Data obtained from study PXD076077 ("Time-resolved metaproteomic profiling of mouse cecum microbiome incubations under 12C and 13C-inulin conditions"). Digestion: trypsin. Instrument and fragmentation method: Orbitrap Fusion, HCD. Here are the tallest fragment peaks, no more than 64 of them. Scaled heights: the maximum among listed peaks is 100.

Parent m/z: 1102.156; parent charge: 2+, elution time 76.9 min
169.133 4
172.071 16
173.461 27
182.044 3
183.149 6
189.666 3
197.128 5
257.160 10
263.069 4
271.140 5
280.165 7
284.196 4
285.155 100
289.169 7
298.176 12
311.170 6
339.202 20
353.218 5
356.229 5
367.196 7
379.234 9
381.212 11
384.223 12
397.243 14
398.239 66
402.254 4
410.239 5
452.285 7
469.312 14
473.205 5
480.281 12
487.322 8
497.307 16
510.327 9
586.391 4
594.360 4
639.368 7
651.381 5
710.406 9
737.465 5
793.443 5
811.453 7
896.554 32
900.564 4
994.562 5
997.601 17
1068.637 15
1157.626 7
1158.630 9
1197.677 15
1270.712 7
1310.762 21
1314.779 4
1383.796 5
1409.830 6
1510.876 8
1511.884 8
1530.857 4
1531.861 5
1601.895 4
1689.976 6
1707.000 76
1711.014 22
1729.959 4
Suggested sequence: NGILVPVTVIEATPNVVLQVK (secure, 99%)
Mods: none | Molecular formula: C101H175N25O29 | Calculated mass: 2202.2988 Da | Bonds covered: 14 of 20 | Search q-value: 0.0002 | Order not fixed by the main ion series: N1-G2, P14-V16, L18-K21
Interpreted peaks:
int VP-CO 169.133
b2 172.071
int VP 197.128
a3 257.160
int PVT-H2O 280.165
int GIL 284.196
b3 285.155
int PVT 298.176
int PNV 311.170
y3-H2O 356.229
b4-NH3 381.212
int VPVT 397.243
b4 398.239
int PNVV 410.239
y4-H2O 469.312
b5-NH3 480.281
y4 487.322
b5 497.307
int PVTVI 510.327
y5 586.391
b6 594.360
int PVTVIE 639.368
int PNVVLQ 651.381
y8 896.554
y9 997.601
y10 1068.637
y11 1197.677
y12 1310.762
y13 1409.830
y14 1510.876
y14 M+1 1511.884
y16-NH3 1689.976
y16 1707.000